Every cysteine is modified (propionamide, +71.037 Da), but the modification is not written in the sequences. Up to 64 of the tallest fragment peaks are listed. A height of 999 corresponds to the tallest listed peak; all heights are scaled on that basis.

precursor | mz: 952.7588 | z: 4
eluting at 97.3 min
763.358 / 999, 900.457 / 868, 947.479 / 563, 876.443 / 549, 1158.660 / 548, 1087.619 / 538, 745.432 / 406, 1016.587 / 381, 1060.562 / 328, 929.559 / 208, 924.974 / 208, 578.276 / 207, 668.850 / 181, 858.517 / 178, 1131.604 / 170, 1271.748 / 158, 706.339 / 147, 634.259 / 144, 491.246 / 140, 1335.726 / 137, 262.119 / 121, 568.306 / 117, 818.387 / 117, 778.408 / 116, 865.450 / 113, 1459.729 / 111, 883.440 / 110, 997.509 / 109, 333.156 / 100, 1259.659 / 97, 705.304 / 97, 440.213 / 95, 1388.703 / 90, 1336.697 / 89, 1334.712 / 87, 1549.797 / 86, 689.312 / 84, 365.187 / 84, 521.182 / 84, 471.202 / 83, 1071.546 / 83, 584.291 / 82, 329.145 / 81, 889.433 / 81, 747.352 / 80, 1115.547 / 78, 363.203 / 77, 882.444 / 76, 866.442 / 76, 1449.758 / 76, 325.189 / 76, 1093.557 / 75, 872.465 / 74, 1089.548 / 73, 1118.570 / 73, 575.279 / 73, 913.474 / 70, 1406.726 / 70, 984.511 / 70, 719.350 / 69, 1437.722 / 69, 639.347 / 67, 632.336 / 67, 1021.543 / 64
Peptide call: NFAKPSPSAPPPASSLQSPLNFLAEQALALGQSSQEK
Probability: 90%
Lower-ranked matches: none
Formula: C169H267N45O55
Precursor error: +15.3 ppm
Bond coverage: 17 of 36
Protein match: Ubinuclein-1 (UBN1, Q9NPG3)
Position in protein: 717-753
Taxon: Homo sapiens
Measured neutral mass: 3807.006 Da
Stretches of unproven order: N1-F2, K4-A9, P11-L16, Q17-F22, S34-K37
Fragment assignments: {"491.246": "y4", "578.276": "y5", "706.339": "y6", "763.358": "y7", "876.443": "y8", "947.479": "y9", "1060.562": "y10", "1131.604": "y11", "1259.659": "y12", "1388.703": "y13", "1459.729": "y14", "262.119": "b2", "333.156": "b3", "900.457": "b9", "997.509": "b10", "1549.797": "b16", "1118.570": "b22++", "689.312": "y6-NH3", "778.408": "y15-NH3++", "882.444": "b9-H2O", "883.440": "b9-NH3", "872.465": "a9", "325.189": "PLN internal", "329.145": "AEQ internal", "363.203": "APPP internal", "440.213": "PSPSA internal"}

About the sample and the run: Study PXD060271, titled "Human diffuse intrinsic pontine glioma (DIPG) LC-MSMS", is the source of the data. Organism of origin: Homo sapiens. Proteins were cut into peptides with trypsin. Instrument used: Q Exactive HF. Fragmentation used: HCD.